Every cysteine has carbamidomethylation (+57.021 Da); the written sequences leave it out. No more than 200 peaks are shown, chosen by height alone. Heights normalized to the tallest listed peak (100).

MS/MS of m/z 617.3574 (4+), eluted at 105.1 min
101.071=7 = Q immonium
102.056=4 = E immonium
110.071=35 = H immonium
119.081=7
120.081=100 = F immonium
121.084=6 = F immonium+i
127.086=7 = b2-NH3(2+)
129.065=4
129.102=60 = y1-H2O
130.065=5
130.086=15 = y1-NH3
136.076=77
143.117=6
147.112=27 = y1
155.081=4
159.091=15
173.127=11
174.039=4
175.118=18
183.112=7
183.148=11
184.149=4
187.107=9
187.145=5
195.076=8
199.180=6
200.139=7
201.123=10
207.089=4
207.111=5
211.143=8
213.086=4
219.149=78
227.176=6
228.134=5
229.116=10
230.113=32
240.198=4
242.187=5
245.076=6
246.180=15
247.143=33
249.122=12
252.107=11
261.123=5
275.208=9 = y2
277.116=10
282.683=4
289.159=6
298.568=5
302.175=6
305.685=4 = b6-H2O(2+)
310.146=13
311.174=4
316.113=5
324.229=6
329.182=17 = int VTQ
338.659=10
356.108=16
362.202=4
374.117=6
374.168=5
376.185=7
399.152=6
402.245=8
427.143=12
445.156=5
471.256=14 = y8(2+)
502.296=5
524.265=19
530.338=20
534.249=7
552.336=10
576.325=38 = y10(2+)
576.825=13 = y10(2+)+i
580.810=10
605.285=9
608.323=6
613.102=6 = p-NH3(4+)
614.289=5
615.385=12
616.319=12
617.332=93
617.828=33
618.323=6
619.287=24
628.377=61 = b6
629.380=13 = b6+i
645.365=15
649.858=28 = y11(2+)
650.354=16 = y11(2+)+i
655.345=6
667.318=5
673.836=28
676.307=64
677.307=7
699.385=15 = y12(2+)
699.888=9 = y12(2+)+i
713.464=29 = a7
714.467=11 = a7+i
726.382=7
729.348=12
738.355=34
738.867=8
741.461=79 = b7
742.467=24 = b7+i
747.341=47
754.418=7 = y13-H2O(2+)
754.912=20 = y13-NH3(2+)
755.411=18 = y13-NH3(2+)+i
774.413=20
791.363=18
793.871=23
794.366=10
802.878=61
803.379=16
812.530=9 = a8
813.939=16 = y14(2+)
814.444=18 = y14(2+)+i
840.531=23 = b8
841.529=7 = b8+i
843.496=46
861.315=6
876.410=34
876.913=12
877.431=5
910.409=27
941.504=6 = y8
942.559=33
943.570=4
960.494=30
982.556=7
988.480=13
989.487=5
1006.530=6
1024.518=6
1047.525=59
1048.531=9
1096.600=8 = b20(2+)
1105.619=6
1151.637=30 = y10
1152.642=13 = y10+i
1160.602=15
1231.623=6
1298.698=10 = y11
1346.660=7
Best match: RLLTSGIVTQVFPLHDTEALKK
P(correct): 90%
Lower-ranked matches: none found
Modified residues: none
Elemental formula: C112H188N30O32
Calculated mass: 2465.4006 Da
Error: -0.0 ppm
Matched intensity: 34%
Protein match: Anoctamin-10 (Ano10, Q8BH79)
Protein positions: 160-181
Organism: Mus musculus
Measured neutral mass: 2465.400 Da
Likely also present: KYPLLLDVYAGPCSQK, 3+, precursor 617.99. Ions: y3 362.202, b5 615.385, y5 619.287, y6 676.307, y7 747.341, b7 843.496, y8 910.409, b8 942.559

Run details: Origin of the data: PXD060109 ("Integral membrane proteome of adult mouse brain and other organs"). The sample comes from Mus musculus. Membrane preparations extracted with 100 mM Na2CO3 pH 11, pellets solubilized in ComplexioLyte91, short SDS-PAGE, in-gel tryptic digestion; nanoLC C18 reversed-phase, LTQ Orbitrap XL (also Q Exactive HF-X), label-free quantification. Digested with trypsin.